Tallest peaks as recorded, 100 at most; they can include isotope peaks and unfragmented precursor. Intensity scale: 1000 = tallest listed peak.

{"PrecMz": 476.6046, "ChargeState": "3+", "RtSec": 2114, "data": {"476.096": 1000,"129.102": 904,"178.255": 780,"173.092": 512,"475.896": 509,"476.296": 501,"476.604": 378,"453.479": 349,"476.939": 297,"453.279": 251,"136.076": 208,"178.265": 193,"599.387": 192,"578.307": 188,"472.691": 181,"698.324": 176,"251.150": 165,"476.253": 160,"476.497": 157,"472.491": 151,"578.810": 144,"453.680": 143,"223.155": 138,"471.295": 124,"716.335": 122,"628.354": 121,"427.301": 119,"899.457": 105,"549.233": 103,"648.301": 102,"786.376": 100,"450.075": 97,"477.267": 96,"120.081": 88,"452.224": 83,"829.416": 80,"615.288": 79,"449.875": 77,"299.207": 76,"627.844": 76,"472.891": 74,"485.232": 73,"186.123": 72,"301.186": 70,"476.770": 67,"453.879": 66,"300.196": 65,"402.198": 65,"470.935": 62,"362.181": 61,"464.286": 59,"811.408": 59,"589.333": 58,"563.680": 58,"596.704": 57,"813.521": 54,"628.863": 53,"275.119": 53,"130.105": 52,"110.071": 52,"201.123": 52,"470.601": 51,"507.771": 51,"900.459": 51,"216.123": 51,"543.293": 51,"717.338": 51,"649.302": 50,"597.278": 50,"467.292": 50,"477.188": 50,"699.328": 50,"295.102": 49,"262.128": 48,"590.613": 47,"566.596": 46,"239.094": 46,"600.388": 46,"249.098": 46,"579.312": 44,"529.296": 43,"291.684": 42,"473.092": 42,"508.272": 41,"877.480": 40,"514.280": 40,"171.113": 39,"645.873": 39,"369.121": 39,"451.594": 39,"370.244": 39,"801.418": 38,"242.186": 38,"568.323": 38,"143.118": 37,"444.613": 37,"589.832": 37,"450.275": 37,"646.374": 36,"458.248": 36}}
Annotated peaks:
mz,ion
173.092,y2 +PG
301.186,y3 +K
471.295,y5 +GL
599.387,y6 +K
300.196,y6²⁺
813.521,y8 +TI
589.333,y11²⁺ +NSY
645.873,y12²⁺ +L
251.150,b2 +HL
452.224,b4 +NS
615.288,b5 +Y
716.335,b6 +T
829.416,b7 +I
507.771,b9²⁺ +KG
628.354,b11²⁺ +LK
291.684,y6-NH3²⁺
597.278,b5-H2O
698.324,b6-H2O
811.408,b7-H2O
223.155,a2
801.418,a7
470.601,prec-H2O³⁺
476.604,prec³⁺
299.207,internal IKG
427.301,internal KGLK
110.071,imm(H)
136.076,imm(Y)
470.935,prec-H2O³⁺+i
476.939,prec³⁺+i
508.272,b9²⁺+i
589.832,y11²⁺+i
600.388,y6+i
646.374,y12²⁺+i
699.328,b6-H2O+i
717.338,b6+i
Suggested sequence: HLNSYTIKGLKPG (confidence 99%)
Mods: none | Chemical formula: C65H106N18O18 | Calculated mass: 1426.7932 Da | Matched intensity: 31% | Backbone bonds with an ion: 10 of 12 | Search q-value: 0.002 | Protein match: Fibronectin (FN1, P02751) | Residues: 662-674 | Taxon: Homo sapiens | Neutral mass: 1426.792 Da
Likely co-fragmented peptide: KGSEM[Oxidation]VVAGKLQDRGPDV, 4+, precursor 476.25. Ions: b2 186.123, b4 402.198, b5 549.233, b6 648.301, y7 786.376, y8 899.457

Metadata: Species sampled: Homo sapiens. Sample conditions: material: brain tumor tissue; clinical group: medulloblastoma; extract: HLA class II immunoprecipitation (Tü39 and L243). The workflow contained no protease digestion step. Setup: Orbitrap Fusion Lumos, HCD.